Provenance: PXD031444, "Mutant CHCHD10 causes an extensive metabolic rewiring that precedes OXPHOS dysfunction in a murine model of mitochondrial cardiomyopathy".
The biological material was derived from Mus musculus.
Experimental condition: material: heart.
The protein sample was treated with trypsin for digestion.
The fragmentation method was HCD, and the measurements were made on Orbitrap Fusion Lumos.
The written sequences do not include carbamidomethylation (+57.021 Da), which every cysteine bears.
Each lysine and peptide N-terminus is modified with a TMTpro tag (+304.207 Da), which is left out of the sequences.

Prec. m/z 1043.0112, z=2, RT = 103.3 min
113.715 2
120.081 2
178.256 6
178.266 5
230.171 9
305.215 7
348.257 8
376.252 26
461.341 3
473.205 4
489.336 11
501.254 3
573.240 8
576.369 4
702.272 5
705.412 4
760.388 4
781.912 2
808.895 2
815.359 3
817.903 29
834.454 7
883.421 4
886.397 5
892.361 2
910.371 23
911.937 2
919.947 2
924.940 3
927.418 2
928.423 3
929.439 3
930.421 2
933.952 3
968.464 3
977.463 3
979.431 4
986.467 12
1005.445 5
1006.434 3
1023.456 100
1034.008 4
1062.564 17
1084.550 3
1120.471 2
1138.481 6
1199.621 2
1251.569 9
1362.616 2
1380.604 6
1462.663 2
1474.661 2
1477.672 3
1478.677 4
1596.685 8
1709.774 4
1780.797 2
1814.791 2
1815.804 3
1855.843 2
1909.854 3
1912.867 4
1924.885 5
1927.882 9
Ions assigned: {"702.272": "y6", "815.359": "y7", "886.397": "y8", "1023.456": "y9", "1138.481": "y10", "1251.569": "y11", "1380.604": "y12", "1596.685": "y14", "1709.774": "y15", "376.252": "b1", "489.336": "b2", "576.369": "b3", "705.412": "b4", "834.454": "b5", "1062.564": "b7", "1199.621": "b8", "817.903": "b12^2", "883.421": "b13^2", "933.952": "b14^2", "977.463": "b15^2", "1005.445": "y9-H2O", "1006.434": "y9-NH3", "1120.471": "y10-H2O", "808.895": "b12-H2O^2", "924.940": "b14-H2O^2", "968.464": "b15-H2O^2", "348.257": "a1", "461.341": "a2", "1034.008": "p-H2O^2", "305.215": "tag ion"}
Putative peptide: AISEELDHALNDMTSI with a sodium ion in place of a proton (+21.982 Da); the site is not settled
Probability correct: 0.90
Runners-up: nothing close
From protein: Tropomyosin alpha-1 chain (Tpm1, P58771); Location: 269-284; Neutral mass: 2084.008 Da